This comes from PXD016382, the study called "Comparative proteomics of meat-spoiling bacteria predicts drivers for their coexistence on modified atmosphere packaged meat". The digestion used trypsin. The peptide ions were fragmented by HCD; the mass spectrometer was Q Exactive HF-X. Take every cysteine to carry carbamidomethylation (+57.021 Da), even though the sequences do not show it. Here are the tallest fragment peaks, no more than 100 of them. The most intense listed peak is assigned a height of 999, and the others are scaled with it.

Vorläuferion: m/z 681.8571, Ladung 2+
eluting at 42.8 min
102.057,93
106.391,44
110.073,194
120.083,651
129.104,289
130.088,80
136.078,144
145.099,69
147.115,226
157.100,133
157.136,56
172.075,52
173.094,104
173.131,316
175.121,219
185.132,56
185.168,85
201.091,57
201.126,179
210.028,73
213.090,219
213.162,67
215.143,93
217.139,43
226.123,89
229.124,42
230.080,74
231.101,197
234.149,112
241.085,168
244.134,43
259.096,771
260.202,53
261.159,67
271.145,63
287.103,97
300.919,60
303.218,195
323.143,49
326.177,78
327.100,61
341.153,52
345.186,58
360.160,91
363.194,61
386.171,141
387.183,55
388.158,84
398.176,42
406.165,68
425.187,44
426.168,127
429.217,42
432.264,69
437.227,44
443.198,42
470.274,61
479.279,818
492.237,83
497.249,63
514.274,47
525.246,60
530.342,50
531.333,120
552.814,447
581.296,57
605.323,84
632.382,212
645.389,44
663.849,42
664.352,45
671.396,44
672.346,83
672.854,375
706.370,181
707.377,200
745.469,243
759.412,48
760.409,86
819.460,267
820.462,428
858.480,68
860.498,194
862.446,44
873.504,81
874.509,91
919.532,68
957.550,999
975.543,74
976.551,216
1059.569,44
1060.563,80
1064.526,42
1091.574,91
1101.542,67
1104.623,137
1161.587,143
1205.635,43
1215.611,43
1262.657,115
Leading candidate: EEFPDLTVEKR
Chance of being right: 0.99
Mods: none | Molecular formula: C60H95N15O21 | Intensity explained: 52% | Bond coverage: 9 of 10 | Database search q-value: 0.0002 | Protein match: RNA helicase transcriptional accessory protein (tex, A0A1D2LP95) | Protein positions: 423-433 | Organism: Brochothrix thermosphacta
What each peak is: 102.057: a(1); 120.083: Imm-F; 173.131: internal TV-CO; 175.121: y(1); 201.126: internal TV; 213.090: internal PD; 215.143: internal LT; 229.124: internal DL; 231.101: a(2); 241.085: b(2)-H2O; 259.096: b(2); 303.218: y(2); 326.177: internal PDL; 360.160: internal FPD; 388.158: b(3)-H2O; 406.165: b(3); 432.264: y(3); 470.274: y(8)-H2O++; 479.279: y(8)++; 531.333: y(4); 552.814: y(9)++; 632.382: y(5); 672.854: p-H2O++; 745.469: y(6); 860.498: y(7); 957.550: y(8); 1104.623: y(9)